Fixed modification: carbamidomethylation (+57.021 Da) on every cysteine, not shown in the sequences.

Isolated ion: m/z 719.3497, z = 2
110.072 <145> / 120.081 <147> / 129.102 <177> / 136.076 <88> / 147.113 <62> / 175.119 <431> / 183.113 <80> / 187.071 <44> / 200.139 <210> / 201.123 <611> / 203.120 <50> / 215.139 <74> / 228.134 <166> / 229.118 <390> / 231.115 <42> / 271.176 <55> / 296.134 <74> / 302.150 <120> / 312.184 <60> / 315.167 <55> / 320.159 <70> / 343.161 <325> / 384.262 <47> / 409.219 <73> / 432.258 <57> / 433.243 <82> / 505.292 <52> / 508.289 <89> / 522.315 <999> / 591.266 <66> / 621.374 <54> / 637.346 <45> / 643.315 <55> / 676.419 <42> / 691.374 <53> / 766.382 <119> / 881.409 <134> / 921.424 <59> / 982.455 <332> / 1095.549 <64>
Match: DLNITDEDPLHR
ID confidence: confident
Calculated mass: 1436.6896 Da | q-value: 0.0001 | Protein's organism: Neurospora crassa | Precursor neutral mass: 1436.685 Da
Assigned peaks: 175.119 [y1], 312.184 [y2], 522.315 [y4], 637.346 [y5], 766.382 [y6], 881.409 [y7], 982.455 [y8], 1095.549 [y9], 229.118 [b2], 343.161 [b3], 505.292 [y4-NH3], 201.123 [a2], 315.167 [a3], 200.139 [int. LN-CO], 215.139 [int. IT], 228.134 [int. LN], 110.072 [immonium H]

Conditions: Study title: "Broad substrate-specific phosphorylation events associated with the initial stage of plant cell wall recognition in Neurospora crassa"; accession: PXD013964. The sample material stems from Neurospora crassa. Conditions of this sample: strain: FGSC 2489; genotype: wild type; medium: Vogel's salts, pre-grown on 2% sucrose; treatment: glucomannodextrins; dose: 2 mM; time: 2 minute. Proteolysis was carried out with trypsin. Mass spectrometer used: Q Exactive.